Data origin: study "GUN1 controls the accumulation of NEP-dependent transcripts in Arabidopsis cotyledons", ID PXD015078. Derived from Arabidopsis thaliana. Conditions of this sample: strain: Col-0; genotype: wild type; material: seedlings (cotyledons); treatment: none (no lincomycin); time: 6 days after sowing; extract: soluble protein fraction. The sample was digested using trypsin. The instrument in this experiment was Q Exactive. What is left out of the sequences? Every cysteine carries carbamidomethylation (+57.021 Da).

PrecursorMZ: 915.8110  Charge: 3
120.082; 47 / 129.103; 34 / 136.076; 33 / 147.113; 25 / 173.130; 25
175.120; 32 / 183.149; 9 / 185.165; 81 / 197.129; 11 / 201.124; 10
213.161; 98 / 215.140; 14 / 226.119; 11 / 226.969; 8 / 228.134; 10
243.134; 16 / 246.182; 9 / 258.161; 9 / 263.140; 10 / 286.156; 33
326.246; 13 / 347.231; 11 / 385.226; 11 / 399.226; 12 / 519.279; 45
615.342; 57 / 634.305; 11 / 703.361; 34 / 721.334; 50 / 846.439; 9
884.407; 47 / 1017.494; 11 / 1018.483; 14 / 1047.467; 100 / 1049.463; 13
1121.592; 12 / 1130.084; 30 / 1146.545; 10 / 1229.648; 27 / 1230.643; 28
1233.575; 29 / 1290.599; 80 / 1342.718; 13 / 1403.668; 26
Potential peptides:
1. IVLEGVDKFNNLIGSVYYSDGDTVK 99%
PTMs: none | Chemical formula: C124H193N29O41 | Monoisotopic mass: 2744.3909 Da | Share of listed intensity explained: 80% | Backbone bonds with an ion: 15 of 24 | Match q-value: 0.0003 | Taxon: Arabidopsis thaliana
Ion assignments: {"120.08": "imm F", "129.10": "y1-H2O", "136.08": "imm Y", "147.11": "y1", "173.13": "int(TV-CO)", "185.17": "a2", "201.12": "int(TV)", "213.16": "b2", "215.14": "int(LE-CO)", "228.13": "int(NL)", "243.13": "int(LE)", "246.18": "y2", "263.14": "int(VY)", "326.25": "b3", "347.23": "y3", "399.23": "int(VLEG)", "519.28": "y5", "615.34": "b11++", "634.31": "y6", "721.33": "y7", "884.41": "y8", "1047.47": "y9", "1146.55": "y10", "1229.65": "b11", "1230.64": "b11 iso1", "1233.58": "y11", "1290.60": "y12", "1342.72": "b12", "1403.67": "y13"}